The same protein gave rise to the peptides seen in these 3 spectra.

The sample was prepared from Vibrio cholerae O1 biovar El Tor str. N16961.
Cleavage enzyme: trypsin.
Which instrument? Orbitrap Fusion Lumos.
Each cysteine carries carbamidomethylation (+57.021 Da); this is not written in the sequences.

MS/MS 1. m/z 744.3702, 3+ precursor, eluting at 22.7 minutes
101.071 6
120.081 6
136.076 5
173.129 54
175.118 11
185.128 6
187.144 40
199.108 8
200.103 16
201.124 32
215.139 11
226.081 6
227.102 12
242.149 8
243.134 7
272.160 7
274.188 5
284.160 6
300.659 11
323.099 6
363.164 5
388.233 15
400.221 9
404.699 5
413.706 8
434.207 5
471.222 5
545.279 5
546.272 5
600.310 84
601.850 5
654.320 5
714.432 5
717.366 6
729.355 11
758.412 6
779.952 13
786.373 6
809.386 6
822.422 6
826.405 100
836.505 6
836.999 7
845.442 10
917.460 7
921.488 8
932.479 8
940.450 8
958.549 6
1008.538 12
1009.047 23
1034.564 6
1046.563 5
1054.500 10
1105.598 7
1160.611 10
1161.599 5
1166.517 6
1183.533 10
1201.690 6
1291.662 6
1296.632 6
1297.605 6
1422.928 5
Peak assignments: y1 +R = 175.118 | y2 +V = 274.188 | y3 +N = 388.233 | y5 +PD = 600.310 | y5²⁺ = 300.659 | y6 +E = 729.355 | y7 +P = 826.405 | y7²⁺ = 413.706 | y8 +N = 940.450 | y9 +N = 1054.500 | y10 +E = 1183.533 | y11 +I = 1296.632 | b2 +SI = 201.124 | b3 +A = 272.160 | b4 +Q = 400.221 | b12 = 1291.662 | y7-NH3 = 809.386 | y7-H2O²⁺ = 404.699 | y10-NH3 = 1166.517 | b5-H2O = 545.279 | b7-H2O = 717.366 | b9-H2O = 917.460 | a2 = 173.129 | internal-IA = 185.128 | internal-PE-CO = 199.108 | internal-AQ = 200.103 | internal-IE-CO = 215.139 | internal-PE = 227.102 | internal-IE = 243.134 | internal-AQYA = 434.207 | internal-IENN = 471.222 | Q immonium = 101.071 | Y immonium = 136.076
Sequences that fit:
* SIAQYATSLIENNPEPDNVR, secure

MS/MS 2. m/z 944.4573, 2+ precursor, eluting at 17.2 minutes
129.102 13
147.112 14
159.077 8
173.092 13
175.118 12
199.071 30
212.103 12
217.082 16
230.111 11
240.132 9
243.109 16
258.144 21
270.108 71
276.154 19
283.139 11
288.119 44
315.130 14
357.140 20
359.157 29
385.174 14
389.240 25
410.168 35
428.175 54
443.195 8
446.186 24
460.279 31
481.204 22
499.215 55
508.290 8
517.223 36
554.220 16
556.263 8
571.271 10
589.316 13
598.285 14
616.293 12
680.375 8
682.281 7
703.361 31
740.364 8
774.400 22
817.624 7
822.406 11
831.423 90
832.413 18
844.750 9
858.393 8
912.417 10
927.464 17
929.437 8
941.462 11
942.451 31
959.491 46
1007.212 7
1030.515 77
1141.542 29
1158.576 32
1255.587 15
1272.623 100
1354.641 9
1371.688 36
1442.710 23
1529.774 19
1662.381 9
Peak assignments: y1 +K = 147.112 | y2 +E = 276.154 | y3 +L = 389.240 | y4 +A = 460.279 | y5 +E = 589.316 | y6 +N = 703.361 | y7 +A = 774.400 | y8 +G = 831.423 | y9 +Q = 959.491 | y10 +A = 1030.515 | y11 +Q = 1158.576 | y12 +N = 1272.623 | y13 +V = 1371.688 | y14 +A = 1442.710 | y15 +S = 1529.774 | b2 +DT = 217.082 | b3 +A = 288.119 | b4 +A = 359.157 | b5 +S = 446.186 | b6 +A = 517.223 | b7 +V = 616.293 | b9 +NQ = 858.393 | b10 +A = 929.437 | y1-H2O = 129.102 | y2-H2O = 258.144 | y9-H2O = 941.462 | y9-NH3 = 942.451 | y11-NH3 = 1141.542 | y11-NH3²⁺ = 571.271 | y12-NH3 = 1255.587 | y13-NH3 = 1354.641 | b2-H2O = 199.071 | b3-H2O = 270.108 | b5-H2O = 428.175 | b6-H2O = 499.215 | b7-H2O = 598.285 | b10-NH3 = 912.417 | internal-AS = 159.077 | internal-TA = 173.092 | internal-NQ = 243.109 | internal-ANE = 315.130
Sequences that fit:
* DTAASAVNQAQGANEALEK, secure

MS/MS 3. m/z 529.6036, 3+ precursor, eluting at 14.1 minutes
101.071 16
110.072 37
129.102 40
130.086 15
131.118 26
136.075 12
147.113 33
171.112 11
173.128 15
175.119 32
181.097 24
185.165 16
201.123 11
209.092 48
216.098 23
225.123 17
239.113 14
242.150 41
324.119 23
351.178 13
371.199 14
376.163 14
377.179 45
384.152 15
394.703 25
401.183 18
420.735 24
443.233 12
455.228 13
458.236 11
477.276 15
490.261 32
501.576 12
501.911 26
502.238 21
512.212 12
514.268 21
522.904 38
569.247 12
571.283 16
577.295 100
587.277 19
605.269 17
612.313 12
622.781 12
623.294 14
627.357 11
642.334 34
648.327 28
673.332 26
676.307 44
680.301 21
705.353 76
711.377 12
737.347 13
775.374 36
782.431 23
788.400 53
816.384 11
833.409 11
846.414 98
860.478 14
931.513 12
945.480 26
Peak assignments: y1 +K = 147.113 | y3 +HS = 371.199 | y4 +S = 458.236 | y5 +M(+15.99) = 605.269 | y6 +A = 676.307 | y7 +V = 775.374 | y8 +A = 846.414 | y9 +V = 945.480 | y14²⁺ = 673.332 | b2 +LQ = 242.150 | b6 = 571.283 | y1-H2O = 129.102 | y1-NH3 = 130.086 | y6-CH4SO = 612.313 | y7-CH4SO = 711.377 | b2-NH3 = 225.123 | internal-SGA = 216.098 | Q immonium = 101.071 | H immonium = 110.072
Sequences that fit:
* LQSGANAVAVAM(+15.99)SHSK, secure

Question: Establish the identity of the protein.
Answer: Methyl-accepting chemotaxis protein (VC_A0923, Q9KL26).

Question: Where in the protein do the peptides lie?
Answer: SIAQYATSLIENNPEPDNVR (90-109), LQSGANAVAVAMSHSK (545-560), DTAASAVNQAQGANEALEK (561-579).

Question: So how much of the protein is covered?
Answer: 55 of 652 residues, which is 8%.